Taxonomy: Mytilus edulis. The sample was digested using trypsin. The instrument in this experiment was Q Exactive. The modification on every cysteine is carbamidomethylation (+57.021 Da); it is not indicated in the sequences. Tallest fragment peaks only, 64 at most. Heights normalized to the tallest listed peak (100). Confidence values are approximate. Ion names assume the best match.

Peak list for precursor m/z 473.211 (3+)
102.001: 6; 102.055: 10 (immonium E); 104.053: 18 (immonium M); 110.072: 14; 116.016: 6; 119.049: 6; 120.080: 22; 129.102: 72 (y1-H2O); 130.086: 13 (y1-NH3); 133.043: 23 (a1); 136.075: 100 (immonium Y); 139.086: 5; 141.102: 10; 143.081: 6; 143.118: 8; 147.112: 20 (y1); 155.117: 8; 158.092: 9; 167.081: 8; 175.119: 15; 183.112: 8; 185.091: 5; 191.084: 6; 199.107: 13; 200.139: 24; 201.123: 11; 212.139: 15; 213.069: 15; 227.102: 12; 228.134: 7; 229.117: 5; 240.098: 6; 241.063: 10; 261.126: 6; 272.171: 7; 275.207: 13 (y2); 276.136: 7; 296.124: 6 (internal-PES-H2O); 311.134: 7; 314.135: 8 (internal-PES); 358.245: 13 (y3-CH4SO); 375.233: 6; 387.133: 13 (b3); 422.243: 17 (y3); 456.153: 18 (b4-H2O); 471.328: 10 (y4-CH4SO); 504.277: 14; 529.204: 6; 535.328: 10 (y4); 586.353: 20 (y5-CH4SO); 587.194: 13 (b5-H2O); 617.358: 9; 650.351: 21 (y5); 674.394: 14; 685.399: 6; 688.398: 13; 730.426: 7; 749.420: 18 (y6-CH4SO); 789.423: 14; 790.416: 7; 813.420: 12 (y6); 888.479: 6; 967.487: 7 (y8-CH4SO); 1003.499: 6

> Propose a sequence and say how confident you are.
#1 CPESMYDIM[Oxidation]KK | high, 99%

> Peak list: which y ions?
y1, y2, y3, y4, y5 and y6.

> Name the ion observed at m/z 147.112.
The peak at m/z 147.112 comes from y1, that is, the last residue (K), charge 1+.

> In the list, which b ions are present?
b3.